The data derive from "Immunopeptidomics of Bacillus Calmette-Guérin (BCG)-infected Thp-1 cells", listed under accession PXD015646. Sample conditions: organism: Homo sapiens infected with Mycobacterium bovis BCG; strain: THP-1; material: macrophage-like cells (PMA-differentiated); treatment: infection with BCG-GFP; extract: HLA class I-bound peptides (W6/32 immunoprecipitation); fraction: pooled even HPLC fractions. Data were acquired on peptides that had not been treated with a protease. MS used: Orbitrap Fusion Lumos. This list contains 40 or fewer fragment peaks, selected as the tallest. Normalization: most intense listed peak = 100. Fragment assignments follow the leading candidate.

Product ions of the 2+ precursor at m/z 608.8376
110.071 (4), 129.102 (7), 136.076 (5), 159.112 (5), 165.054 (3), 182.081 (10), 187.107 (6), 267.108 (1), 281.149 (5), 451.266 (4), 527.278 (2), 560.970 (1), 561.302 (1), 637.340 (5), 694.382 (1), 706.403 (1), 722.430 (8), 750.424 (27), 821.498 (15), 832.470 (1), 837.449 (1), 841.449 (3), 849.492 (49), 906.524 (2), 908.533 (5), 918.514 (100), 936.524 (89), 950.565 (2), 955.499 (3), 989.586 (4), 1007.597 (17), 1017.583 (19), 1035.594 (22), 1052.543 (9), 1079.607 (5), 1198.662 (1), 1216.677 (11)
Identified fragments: 182.081 [y1] | 281.149 [y2] | 950.565 [y8] | 1079.607 [y9] | 267.108 [b2] | 637.340 [b5] | 750.424 [b6] | 849.492 [b7] | 936.524 [b8] | 1035.594 [b9] | 832.470 [b7-17] | 918.514 [b8-18] | 1017.583 [b9-18] | 722.430 [a6] | 821.498 [a7] | 908.533 [a8] | 1007.597 [a9] | 159.112 [int. VS-28] | 187.107 [int. VS] | 110.071 [imm H] | 136.076 [imm Y]
Likeliest peptide: HERLTLVSVY
Posterior probability: 0.99
Modified residues: none | Precursor error: -0.4 ppm | Share of listed intensity explained: 88% | Bond coverage: 7 of 9 | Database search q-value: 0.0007